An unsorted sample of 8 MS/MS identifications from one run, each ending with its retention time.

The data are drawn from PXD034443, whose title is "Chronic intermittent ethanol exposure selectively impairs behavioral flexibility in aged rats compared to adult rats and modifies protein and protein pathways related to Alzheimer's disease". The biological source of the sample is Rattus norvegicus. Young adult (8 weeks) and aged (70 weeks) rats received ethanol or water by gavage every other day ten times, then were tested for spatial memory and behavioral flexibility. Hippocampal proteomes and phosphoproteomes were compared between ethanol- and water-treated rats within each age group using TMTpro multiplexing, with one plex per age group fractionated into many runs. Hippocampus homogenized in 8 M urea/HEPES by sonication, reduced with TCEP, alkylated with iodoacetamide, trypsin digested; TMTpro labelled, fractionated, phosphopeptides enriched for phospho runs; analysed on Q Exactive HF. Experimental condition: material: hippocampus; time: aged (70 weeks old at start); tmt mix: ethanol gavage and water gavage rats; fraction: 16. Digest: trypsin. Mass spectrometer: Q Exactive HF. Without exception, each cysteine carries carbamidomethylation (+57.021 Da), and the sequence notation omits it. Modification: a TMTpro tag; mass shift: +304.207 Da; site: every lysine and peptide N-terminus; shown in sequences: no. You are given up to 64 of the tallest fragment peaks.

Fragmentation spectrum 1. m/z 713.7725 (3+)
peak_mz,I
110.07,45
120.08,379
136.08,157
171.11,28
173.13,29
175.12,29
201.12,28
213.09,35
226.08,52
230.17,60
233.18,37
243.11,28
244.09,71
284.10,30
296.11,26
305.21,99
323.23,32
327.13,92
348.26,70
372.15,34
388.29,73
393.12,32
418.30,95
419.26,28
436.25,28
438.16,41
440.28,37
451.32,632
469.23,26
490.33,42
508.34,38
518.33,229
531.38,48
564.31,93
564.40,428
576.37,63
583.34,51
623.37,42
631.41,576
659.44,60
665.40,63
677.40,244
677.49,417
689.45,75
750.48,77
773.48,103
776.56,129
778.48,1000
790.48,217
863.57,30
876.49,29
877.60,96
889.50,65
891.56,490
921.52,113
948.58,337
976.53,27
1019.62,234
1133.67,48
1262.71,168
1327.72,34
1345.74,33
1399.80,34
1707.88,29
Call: GGVLFIGANETVLLK (almost certain, 99%)
Peak labels: y1 (451.32) | y2 (564.40) | y3 (677.49) | y4 (776.56) | y5 (877.60) | b2 (419.26) | b3 (518.33) | b4 (631.41) | b5 (778.48) | b6 (891.56) | b7 (948.58) | b8 (1019.62) | b9 (1133.67) | b10 (1262.71) | b11-18 (1345.74) | a3 (490.33) | a5 (750.48) | a6 (863.57) | int. IG (171.11) | int. TV-28 (173.13) | int. TV (201.12) | int. NE-18 (226.08) | int. GAN (243.11) | int. NE (244.09) | int. GANE (372.15) | imm. F (120.08) | tag ion (305.21)
Retention time: 94.4 min

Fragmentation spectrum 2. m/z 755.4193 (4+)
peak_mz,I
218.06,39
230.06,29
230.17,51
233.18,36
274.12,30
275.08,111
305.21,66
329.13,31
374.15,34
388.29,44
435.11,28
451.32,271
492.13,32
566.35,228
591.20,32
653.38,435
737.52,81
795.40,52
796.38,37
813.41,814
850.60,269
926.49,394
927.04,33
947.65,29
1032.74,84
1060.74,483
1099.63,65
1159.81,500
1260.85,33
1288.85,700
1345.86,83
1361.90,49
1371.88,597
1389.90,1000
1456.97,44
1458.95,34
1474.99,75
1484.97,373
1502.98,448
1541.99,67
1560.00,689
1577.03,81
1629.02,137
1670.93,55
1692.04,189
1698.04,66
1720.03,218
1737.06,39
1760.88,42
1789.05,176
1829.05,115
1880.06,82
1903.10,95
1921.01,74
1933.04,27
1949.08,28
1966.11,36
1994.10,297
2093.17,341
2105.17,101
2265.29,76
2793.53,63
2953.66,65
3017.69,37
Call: KLPIVETLGCCNVICSDK (almost certain, 99%)
Peak labels: y1 (451.32) | y2 (566.35) | y3 (653.38) | y4 (813.41) | y5 (926.49) | b1 (737.52) | b2 (850.60) | b3 (947.65) | b4 (1060.74) | b5 (1159.81) | b6 (1288.85) | b7 (1389.90) | b8 (1502.98) | b9 (1560.00) | b10 (1720.03) | b11 (1880.06) | b12 (1994.10) | b13 (2093.17) | y4-18 (795.40) | y4-17 (796.38) | b7-18 (1371.88) | b8-18 (1484.97) | b9-18 (1541.99) | a4 (1032.74) | a6 (1260.85) | a7 (1361.90) | a8 (1474.99) | a10 (1692.04) | a12 (1966.11) | int. GC (218.06) | int. IC (274.12) | int. CN (275.08) | int. CNV (374.15) | int. CCN (435.11) | int. GCCN (492.13) | tag ion (305.21)
Retention time: 78.0 min

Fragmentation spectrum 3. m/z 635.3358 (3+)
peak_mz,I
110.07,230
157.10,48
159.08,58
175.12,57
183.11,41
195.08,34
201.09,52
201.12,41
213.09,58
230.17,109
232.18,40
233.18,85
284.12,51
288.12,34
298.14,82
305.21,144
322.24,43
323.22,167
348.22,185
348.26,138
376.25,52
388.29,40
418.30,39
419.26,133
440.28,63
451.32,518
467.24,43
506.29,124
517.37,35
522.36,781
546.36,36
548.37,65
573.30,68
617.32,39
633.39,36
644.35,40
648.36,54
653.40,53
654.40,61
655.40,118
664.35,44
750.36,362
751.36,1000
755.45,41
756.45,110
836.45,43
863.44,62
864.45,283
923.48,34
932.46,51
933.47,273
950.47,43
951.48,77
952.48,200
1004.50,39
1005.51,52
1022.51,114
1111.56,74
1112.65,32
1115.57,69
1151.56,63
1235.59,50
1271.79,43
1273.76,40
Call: NSEDLSAETMAK (almost certain, 99%)
Peak labels: y1 (451.32) | y2 (522.36) | y3 (653.40) | b1 (419.26) | b2 (506.29) | b4 (750.36) | b5 (863.44) | b6 (950.47) | b3-18 (617.32) | b6-18 (932.46) | int. SAE (288.12) | tag ion (305.21)
Retention time: 50.2 min

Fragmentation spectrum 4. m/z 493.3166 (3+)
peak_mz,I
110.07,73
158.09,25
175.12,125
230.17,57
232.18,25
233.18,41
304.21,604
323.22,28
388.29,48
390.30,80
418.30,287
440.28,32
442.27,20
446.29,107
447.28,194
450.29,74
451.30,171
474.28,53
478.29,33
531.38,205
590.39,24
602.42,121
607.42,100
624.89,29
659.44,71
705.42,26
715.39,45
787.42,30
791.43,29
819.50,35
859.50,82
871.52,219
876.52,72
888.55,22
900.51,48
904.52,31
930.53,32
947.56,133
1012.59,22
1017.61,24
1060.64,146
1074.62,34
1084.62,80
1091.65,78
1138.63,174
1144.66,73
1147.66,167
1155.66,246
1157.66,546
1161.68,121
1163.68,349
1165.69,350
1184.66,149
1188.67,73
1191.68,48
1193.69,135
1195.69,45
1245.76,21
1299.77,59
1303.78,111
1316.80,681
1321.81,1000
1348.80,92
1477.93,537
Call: LIAGPDKR (almost certain, 99%)
Peak labels: y1 (175.12) | y2 (607.42) | y2^2 (304.21) | y4 (819.50) | y5 (876.52) | y6 (947.56) | y6^2 (474.28) | y7 (1060.64) | b1 (418.30) | b2 (531.38) | b3 (602.42) | b4 (659.44) | b6 (871.52) | y1-17 (158.09) | y2-17 (590.39) | y3-17 (705.42) | y5-17 (859.50) | y6-17 (930.53) | a1 (390.30) | precursor (1477.93)
Retention time: 40.6 min

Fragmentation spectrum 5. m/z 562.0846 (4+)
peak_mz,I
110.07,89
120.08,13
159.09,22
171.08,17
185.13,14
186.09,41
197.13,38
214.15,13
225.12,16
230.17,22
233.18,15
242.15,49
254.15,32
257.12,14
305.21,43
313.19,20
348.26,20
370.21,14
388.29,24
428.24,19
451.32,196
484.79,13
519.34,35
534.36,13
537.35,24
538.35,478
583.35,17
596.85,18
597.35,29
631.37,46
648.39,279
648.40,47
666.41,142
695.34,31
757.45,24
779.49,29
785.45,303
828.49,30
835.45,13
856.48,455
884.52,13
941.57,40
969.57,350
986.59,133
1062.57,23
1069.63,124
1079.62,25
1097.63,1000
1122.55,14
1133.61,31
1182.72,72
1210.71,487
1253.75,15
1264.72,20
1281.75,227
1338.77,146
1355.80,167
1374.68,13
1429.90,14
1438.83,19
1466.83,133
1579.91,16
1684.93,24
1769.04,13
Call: TLEHALQLAGQLQSK (almost certain, 99%)
Peak labels: y1 (451.32) | y2 (538.35) | y3 (666.41) | y4 (779.49) | b2 (519.34) | b3 (648.39) | b4 (785.45) | b5 (856.48) | b6 (969.57) | b7 (1097.63) | b8 (1210.71) | b9 (1281.75) | b10 (1338.77) | b11 (1466.83) | b12 (1579.91) | y3-18 (648.40) | b7-18 (1079.62) | b8-18^2 (596.85) | b8-17^2 (597.35) | b9-17 (1264.72) | a4 (757.45) | a5 (828.49) | a6 (941.57) | a7 (1069.63) | a8 (1182.72) | a9 (1253.75) | a11 (1438.83) | int. AL (185.13) | int. GQ (186.09) | int. LQ-28 (214.15) | int. LQ (242.15) | int. AGQ (257.12) | int. ALQ (313.19) | int. QLQ (370.21) | imm. H (110.07) | tag ion (305.21)
Retention time: 76.0 min

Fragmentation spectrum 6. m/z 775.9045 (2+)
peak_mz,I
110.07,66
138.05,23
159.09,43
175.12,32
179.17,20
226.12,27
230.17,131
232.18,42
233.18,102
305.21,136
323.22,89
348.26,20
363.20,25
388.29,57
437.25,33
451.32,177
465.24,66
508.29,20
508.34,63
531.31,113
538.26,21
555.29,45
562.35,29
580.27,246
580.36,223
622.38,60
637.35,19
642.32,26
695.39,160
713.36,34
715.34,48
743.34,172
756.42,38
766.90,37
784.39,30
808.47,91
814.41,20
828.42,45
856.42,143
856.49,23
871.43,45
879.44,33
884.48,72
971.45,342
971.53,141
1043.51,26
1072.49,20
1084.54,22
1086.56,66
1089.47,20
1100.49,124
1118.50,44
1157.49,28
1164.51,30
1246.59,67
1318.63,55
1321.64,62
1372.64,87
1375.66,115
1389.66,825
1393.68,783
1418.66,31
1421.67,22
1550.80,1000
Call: CDYLDEK (almost certain, 99%)
Peak labels: y1 (451.32) | y2 (580.36) | y3 (695.39) | y4 (808.47) | y5 (971.53) | y6 (1086.56) | b1 (465.24) | b2 (580.27) | b3 (743.34) | b4 (856.42) | b5 (971.45) | b6 (1100.49) | y2-18 (562.35) | a1 (437.25) | a3 (715.34) | a4 (828.42) | a6 (1072.49) | precursor-18^2 (766.90) | precursor (1550.80) | tag ion (305.21)
Retention time: 49.5 min

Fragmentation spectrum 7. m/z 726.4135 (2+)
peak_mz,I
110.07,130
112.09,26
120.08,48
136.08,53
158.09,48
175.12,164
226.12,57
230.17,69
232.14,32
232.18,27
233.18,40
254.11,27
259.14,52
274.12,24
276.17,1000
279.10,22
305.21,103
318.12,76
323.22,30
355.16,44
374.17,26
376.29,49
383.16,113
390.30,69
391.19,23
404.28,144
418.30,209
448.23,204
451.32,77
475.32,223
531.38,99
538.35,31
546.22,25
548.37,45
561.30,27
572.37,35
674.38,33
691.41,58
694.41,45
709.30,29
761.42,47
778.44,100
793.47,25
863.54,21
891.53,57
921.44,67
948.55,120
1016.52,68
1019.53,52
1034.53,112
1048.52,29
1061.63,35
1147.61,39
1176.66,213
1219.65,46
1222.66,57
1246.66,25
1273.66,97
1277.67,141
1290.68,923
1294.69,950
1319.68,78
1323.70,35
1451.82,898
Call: LLCSLGIDTR (almost certain, 99%)
Peak labels: y1 (175.12) | y2 (276.17) | y3 (391.19) | y5 (561.30) | y6 (674.38) | y7 (761.42) | y8 (921.44) | y9 (1034.53) | b1 (418.30) | b2 (531.38) | b3 (691.41) | b4 (778.44) | b5 (891.53) | b6 (948.55) | b7 (1061.63) | b8 (1176.66) | y1-17 (158.09) | y2-17 (259.14) | y3-17 (374.17) | y9-18 (1016.52) | a1 (390.30) | a5 (863.54) | precursor (1451.82) | imm. R-17 (112.09) | tag ion (305.21)
Retention time: 79.8 min

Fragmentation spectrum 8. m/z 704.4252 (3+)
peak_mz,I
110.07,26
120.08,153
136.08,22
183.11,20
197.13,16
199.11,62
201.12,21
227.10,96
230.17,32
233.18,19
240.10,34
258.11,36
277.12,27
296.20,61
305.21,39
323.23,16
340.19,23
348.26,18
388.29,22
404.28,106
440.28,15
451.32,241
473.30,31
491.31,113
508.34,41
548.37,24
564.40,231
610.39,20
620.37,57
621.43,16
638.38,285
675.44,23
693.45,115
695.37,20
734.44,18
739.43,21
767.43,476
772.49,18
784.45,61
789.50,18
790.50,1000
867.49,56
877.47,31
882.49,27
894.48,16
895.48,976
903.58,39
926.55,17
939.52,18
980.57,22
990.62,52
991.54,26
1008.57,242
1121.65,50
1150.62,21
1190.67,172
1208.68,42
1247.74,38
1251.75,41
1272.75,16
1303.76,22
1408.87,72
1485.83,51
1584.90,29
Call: VSFEQILSLPELK (almost certain, 99%)
Peak labels: y1 (451.32) | y2 (564.40) | y3 (693.45) | y4 (790.50) | y5 (903.58) | y6 (990.62) | b1 (404.28) | b2 (491.31) | b3 (638.38) | b4 (767.43) | b5 (895.48) | b6 (1008.57) | b7 (1121.65) | b8 (1208.68) | y3-18 (675.44) | y4-18 (772.49) | b2-18 (473.30) | b3-18 (620.37) | b5-18 (877.47) | b6-17 (991.54) | b8-18 (1190.67) | b9-18 (1303.76) | a3 (610.39) | a4 (739.43) | a5 (867.49) | a6 (980.57) | int. LS-18 (183.11) | int. PE-28 (199.11) | int. LS (201.12) | int. PE (227.10) | int. EQ-18 (240.10) | int. EQ (258.11) | int. FE (277.12) | int. LPE (340.19) | imm. F (120.08) | tag ion (305.21)
Retention time: 100.4 min